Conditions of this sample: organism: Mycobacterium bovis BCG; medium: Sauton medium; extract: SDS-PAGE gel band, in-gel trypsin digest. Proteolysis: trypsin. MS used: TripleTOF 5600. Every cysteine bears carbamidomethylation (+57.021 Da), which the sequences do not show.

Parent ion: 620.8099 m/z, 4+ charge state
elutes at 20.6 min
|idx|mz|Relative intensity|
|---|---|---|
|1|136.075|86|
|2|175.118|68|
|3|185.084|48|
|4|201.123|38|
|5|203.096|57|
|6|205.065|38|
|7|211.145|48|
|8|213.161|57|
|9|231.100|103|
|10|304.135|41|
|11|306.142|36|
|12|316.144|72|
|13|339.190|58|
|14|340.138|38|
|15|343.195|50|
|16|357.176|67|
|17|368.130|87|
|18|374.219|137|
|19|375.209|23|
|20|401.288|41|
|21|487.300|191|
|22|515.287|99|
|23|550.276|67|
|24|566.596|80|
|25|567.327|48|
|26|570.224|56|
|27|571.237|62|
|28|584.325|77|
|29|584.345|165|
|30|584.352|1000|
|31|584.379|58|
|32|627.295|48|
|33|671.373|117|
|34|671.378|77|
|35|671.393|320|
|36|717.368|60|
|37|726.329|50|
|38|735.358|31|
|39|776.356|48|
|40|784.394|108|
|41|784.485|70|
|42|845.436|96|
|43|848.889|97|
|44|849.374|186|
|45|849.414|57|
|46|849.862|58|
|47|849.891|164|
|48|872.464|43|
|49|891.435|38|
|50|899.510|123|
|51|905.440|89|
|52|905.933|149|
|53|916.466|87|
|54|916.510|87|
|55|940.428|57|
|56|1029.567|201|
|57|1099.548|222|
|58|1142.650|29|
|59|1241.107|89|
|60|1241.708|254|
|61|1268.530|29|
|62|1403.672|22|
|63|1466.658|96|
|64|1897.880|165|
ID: TEM[+15.9949]GYPLHGHELSLDISPLQAR
Estimated confidence: 90%
Modifications: oxidation on M3
Formula: C108H170N30O35S
Precursor mass error: -2.4 ppm
Explained intensity: 35%
Cleavages seen: 10 of 21
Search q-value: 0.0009
Residues the ladder does not order: T1-E2, M3-H10, L12-L14, Q20-A21
Identified fragments: 136.075 imm. Y | 175.118 y_1 | 231.100 b_2 | 368.130 internal M[+15.9949]GY | 374.219 y_3 | 487.300 y_4 | 567.327 y_5-NH3 | 584.352 y_5 | 671.373 y_12++ | 671.378 y_6 | 848.889 b_15++ | 899.510 y_8 | 905.440 b_16++ | 1268.530 b_11
Likely also present: VLIAEDEALIR, 2+, precursor 621.36. Ions: 213.161 b_2 | 401.288 y_3 | 845.436 y_7 | 1029.567 y_9 | 1142.650 y_10